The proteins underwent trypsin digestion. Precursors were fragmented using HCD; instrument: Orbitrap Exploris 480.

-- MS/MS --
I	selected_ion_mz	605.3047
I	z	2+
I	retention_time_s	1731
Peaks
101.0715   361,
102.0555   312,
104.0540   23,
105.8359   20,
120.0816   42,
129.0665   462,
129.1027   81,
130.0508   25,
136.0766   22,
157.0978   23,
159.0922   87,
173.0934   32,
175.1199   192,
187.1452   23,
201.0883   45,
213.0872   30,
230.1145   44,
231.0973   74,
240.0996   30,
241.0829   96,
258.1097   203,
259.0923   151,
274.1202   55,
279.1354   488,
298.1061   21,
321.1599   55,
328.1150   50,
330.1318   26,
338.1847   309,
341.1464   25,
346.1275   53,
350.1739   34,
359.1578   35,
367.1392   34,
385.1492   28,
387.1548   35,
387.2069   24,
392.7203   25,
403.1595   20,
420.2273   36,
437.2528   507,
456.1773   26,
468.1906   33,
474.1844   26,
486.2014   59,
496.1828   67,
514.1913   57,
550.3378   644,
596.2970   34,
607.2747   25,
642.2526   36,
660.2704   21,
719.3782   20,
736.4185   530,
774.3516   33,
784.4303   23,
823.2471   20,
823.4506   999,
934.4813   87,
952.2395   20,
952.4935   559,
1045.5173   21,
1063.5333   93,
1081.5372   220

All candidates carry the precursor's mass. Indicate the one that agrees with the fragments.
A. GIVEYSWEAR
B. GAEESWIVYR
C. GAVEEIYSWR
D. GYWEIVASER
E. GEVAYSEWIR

Choice B (GAEESWIVYR).

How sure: 99%
Fragment annotation: 175.1199 y1 +R, 338.1847 y2 +Y, 437.2528 y3 +V, 550.3378 y4 +I, 736.4185 y5 +W, 823.4506 y6 +S, 952.4935 y7 +E, 1081.5372 y8 +E, 129.0665 b2 +GA, 258.1097 b3 +E, 387.1548 b4 +E, 474.1844 b5 +S, 660.2704 b6 +W, 321.1599 y2-NH3, 420.2273 y3-NH3, 934.4813 y7-H2O, 1063.5333 y8-H2O, 240.0996 b3-H2O, 456.1773 b5-H2O, 642.2526 b6-H2O, 101.0715 a2, 230.1145 a3, 359.1578 a4, 596.2970 p-H2O^2, 173.0934 int AE-CO, 201.0883 int AE, 231.0973 int EE-CO, 241.0829 int EE-H2O, 259.0923 int EE, 274.1202 int SW, 328.1150 int EES-H2O, 330.1318 int AEE, 346.1275 int EES, 387.2069 int SWI, 102.0555 imm. E, 136.0766 imm. Y, 159.0922 imm. W